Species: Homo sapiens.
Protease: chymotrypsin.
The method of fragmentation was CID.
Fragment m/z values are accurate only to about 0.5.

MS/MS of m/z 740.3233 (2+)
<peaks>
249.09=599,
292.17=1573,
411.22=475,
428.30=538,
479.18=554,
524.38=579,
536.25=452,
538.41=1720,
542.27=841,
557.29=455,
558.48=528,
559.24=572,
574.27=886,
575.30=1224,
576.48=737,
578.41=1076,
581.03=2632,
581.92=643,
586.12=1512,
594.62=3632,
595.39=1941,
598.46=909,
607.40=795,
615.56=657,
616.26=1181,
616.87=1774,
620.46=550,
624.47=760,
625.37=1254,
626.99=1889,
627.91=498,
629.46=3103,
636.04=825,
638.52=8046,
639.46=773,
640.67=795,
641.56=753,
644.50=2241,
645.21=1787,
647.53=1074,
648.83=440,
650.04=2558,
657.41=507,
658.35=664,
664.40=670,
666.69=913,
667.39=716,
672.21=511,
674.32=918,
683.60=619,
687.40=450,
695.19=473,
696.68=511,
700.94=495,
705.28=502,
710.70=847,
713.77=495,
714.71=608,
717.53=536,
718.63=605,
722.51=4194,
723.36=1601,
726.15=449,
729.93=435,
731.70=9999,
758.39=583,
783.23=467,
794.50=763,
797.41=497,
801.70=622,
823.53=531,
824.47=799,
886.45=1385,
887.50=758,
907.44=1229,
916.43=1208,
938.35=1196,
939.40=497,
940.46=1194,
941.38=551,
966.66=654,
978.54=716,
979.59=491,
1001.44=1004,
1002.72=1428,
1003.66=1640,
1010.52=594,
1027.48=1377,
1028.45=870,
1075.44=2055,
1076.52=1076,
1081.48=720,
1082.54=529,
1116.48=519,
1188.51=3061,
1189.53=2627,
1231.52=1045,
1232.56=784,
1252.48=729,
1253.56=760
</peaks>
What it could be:
* FTDDDKTDHLSW: confident, 99%
Calculated monoisotopic mass: 1478.6314 Da; Intensity explained: 47%; Bond coverage: 10 of 11; Neutral mass: 1478.632 Da; Specificity: one end was not made by the enzyme
Explained peaks: 249.09 b2; 292.17 y2; 479.18 b4; 524.38 y4-H2O; 538.41 b9++; 542.27 y4; 594.62 b10++; 616.26 y10++; 629.46 b11-H2O++; 638.52 b11++; 657.41 y5; 705.28 b6-NH3; 722.51 b6; 723.36 b6 13C; 731.70 prec-H2O++; 758.39 y6; 886.45 y7; 887.50 y7 13C; 938.35 b8; 939.40 b8 13C; 1001.44 y8; 1075.44 b9; 1076.52 b9 13C; 1116.48 y9; 1188.51 b10; 1189.53 b10 13C; 1231.52 y10; 1232.56 y10 13C